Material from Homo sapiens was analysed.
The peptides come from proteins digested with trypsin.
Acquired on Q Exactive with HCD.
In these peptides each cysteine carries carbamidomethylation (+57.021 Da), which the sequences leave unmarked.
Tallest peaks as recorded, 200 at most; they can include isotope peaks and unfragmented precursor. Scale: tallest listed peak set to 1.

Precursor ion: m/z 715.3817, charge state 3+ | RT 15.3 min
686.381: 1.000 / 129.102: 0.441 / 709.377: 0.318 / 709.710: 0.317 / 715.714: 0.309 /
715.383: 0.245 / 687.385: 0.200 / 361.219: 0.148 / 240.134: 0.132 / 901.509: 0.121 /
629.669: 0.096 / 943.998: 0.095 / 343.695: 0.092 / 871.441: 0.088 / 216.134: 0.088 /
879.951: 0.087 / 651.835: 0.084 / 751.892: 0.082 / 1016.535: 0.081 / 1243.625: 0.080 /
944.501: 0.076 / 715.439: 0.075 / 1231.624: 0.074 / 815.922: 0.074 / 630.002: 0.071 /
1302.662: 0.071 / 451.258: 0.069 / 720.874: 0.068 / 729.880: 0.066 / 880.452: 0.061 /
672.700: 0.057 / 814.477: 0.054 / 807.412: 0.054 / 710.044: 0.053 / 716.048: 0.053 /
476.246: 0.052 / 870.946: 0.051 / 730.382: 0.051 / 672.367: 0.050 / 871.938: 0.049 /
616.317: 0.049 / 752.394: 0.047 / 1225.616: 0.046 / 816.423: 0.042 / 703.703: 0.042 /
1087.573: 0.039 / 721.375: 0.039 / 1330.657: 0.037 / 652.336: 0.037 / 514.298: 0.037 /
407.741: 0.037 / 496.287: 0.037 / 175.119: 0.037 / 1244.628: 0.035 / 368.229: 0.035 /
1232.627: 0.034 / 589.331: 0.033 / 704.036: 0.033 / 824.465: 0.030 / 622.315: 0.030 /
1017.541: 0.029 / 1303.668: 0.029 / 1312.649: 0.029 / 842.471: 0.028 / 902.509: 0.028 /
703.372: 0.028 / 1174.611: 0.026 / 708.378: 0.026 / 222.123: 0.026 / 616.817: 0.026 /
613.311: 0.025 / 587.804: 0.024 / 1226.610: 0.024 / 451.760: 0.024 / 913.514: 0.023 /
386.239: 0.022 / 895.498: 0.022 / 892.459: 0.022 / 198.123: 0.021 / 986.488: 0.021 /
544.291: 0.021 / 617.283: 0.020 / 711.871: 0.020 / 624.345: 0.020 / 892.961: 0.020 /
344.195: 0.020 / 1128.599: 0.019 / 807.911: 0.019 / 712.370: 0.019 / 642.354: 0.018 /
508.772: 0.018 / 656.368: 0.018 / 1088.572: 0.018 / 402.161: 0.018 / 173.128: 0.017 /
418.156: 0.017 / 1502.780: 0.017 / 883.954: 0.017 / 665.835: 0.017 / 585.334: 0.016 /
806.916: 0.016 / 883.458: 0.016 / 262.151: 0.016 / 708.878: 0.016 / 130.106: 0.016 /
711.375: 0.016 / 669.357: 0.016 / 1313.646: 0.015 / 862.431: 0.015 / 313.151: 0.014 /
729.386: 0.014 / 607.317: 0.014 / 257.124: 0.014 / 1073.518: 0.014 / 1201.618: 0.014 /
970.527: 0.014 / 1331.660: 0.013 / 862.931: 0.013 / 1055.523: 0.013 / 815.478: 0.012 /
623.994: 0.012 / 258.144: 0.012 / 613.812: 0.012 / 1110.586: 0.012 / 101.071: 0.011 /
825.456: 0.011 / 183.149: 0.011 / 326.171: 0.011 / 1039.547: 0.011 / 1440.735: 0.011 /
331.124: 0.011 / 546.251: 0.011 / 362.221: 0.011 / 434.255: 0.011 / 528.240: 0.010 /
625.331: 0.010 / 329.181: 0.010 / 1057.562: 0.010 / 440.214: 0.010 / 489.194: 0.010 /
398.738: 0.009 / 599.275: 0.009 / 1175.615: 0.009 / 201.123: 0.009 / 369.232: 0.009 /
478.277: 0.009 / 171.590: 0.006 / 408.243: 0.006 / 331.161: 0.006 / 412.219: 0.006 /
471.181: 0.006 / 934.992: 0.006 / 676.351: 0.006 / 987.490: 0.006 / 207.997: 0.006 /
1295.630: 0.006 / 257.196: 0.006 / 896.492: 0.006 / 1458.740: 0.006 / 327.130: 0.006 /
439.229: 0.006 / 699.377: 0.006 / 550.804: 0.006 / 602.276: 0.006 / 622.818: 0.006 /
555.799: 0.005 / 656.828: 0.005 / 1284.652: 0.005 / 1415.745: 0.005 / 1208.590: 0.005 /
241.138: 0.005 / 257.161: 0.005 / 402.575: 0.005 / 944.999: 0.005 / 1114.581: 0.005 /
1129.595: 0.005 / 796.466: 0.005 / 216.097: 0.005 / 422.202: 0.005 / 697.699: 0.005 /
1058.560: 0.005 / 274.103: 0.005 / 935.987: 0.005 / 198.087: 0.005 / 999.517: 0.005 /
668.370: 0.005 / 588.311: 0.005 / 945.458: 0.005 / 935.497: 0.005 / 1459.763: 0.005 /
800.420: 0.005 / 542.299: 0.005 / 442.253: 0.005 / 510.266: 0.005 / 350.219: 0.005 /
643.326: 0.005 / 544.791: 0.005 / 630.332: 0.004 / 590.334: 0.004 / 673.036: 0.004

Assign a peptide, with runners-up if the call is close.
EKKQQSIAGSADSKPIDVSR [very high]

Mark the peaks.
101.071: imm(Q), 173.128: internal SI-CO, 175.119: y_1, 198.087: internal QS-H2O, 198.123: internal SK-H2O, 201.123: internal SI, 216.097: internal QS, 216.134: internal SK, 240.134: b_2-H2O, 241.138: b_2-H2O M+1, 257.124: internal QQ, 257.161: internal KQ, 257.196: internal KK, 258.144: b_2, 262.151: y_2, 274.103: internal SAD, 313.151: internal DSK-H2O, 326.171: internal PID, 329.181: internal QSI, 331.124: internal GSAD, 331.161: internal DSK, 343.695: y_6^2, 344.195: y_6^2 M+1, 361.219: y_3, 362.221: y_3 M+1, 368.229: b_3-H2O, 369.232: b_3-H2O M+1, 386.239: b_3, 398.738: y_7-H2O^2, 407.741: y_7^2, 408.243: y_7^2 M+1, 442.253: y_8-H2O^2, 451.258: y_8^2, 451.760: y_8^2 M+1, 476.246: y_4, 496.287: b_4-H2O, 508.772: y_9^2, 514.298: b_4, 544.291: y_10^2, 544.791: y_10^2 M+1, 555.799: b_11-H2O^2, 587.804: y_11^2, 588.311: y_11^2 M+1, 589.331: y_5, 590.334: y_5 M+1, 607.317: y_12-H2O^2, 613.311: b_12-H2O^2, 613.812: b_12-H2O^2 M+1, 616.317: y_12^2, 616.817: y_12^2 M+1, 622.315: b_12^2, 622.818: b_12^2 M+1, 624.345: b_5-H2O, 625.331: b_5-NH3, 629.669: y_18^3, 630.002: y_18^3 M+1, 630.332: y_18^3 M+2, 642.354: b_5, 643.326: y_13-NH3^2, 651.835: y_13^2, 652.336: y_13^2 M+1, 656.828: b_13-H2O^2, 665.835: b_13^2, 668.370: y_6-H2O, 669.357: y_6-NH3, 672.367: y_19^3, 672.700: y_19^3 M+1, 673.036: y_19^3 M+2, 686.381: y_6, 687.385: y_6 M+1, 699.377: y_14-H2O^2, 708.378: y_14^2, 708.878: y_14^2 M+1, 709.377: parent-H2O^3, 709.710: parent-H2O^3 M+1, 710.044: parent-H2O^3 M+2, 711.375: b_6-H2O, 715.383: parent^3, 715.714: parent^3 M+1, 716.048: parent^3 M+2, 720.874: b_14-H2O^2, 721.375: b_14-H2O^2 M+1, 729.386: b_6, 729.880: b_14^2, 730.382: b_14^2 M+1, 751.892: y_15^2, 752.394: y_15^2 M+1, 796.466: y_7-H2O, 806.916: y_16-H2O^2, 807.412: y_16-NH3^2, 807.911: y_16-NH3^2 M+1, 814.477: y_7, 815.478: y_7 M+1, 815.922: y_16^2, 816.423: y_16^2 M+1, 824.465: b_7-H2O, 842.471: b_7, 870.946: y_17-H2O^2, 871.441: y_17-NH3^2, 871.938: y_17-NH3^2 M+1, 879.951: y_17^2, 880.452: y_17^2 M+1, 883.458: b_17-H2O^2, 883.954: b_17-H2O^2 M+1, 892.459: b_17^2, 892.961: b_17^2 M+1, 895.498: b_8-H2O, 901.509: y_8, 902.509: y_8 M+1, 913.514: b_8, 934.992: y_18-H2O^2, 935.497: y_18-H2O^2 M+1, 943.998: y_18^2, 944.501: y_18^2 M+1, 944.999: y_18^2 M+2, 970.527: b_9, 999.517: y_9-NH3, 1016.535: y_9, 1017.541: y_9 M+1, 1039.547: b_10-H2O, 1057.562: b_10, 1058.560: b_10 M+1, 1087.573: y_10, 1088.572: y_10 M+1, 1110.586: b_11-H2O, 1128.599: b_11, 1129.595: b_11 M+1, 1174.611: y_11, 1175.615: y_11 M+1, 1225.616: b_12-H2O, 1226.610: b_12-H2O M+1, 1231.624: y_12, 1232.627: y_12 M+1, 1243.625: b_12, 1244.628: b_12 M+1, 1284.652: y_13-H2O, 1302.662: y_13, 1303.668: y_13 M+1, 1312.649: b_13-H2O, 1313.646: b_13-H2O M+1, 1330.657: b_13, 1331.660: b_13 M+1, 1415.745: y_14, 1440.735: b_14-H2O, 1458.740: b_14, 1502.780: y_15